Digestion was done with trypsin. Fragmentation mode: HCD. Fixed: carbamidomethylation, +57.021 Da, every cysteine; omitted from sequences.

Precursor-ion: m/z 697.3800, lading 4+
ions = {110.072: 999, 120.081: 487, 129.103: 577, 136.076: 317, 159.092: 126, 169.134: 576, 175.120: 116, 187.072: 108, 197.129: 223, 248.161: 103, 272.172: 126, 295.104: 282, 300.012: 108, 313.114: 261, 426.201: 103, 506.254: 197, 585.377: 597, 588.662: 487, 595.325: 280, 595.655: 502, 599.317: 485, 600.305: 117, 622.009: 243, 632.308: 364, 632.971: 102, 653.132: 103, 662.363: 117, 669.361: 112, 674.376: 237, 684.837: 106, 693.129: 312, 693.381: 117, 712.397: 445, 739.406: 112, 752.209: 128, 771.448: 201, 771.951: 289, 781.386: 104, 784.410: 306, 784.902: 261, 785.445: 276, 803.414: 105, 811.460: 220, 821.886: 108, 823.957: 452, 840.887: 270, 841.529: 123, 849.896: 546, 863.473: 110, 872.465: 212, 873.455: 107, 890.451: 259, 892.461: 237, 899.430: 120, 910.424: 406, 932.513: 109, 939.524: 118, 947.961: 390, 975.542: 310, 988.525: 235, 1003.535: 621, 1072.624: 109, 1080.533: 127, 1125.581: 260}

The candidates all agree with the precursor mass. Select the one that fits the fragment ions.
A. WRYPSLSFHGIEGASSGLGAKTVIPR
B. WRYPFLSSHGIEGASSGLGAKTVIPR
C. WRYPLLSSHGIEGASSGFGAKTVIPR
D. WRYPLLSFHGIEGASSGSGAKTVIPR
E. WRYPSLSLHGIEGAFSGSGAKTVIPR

Candidate E.

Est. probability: 90%
Fragment ions: {"immonium H": 110.072, "b8": 1003.535, "y5": 585.377, "y18+++ isotope": 595.655, "immonium F": 120.081, "b10++": 599.317, "y17++": 823.957, "immonium Y": 136.076, "p-NH3++++": 693.129, "a8": 975.542, "b14++": 784.410, "y18+++": 595.325, "b7": 890.451, "y14++": 674.376, "y18++": 892.461, "b3": 506.254, "immonium W": 159.092, "y2": 272.172, "y8": 841.529, "p-NH3++++ isotope": 693.381, "y1": 175.120, "y11": 1072.624, "b6": 803.414}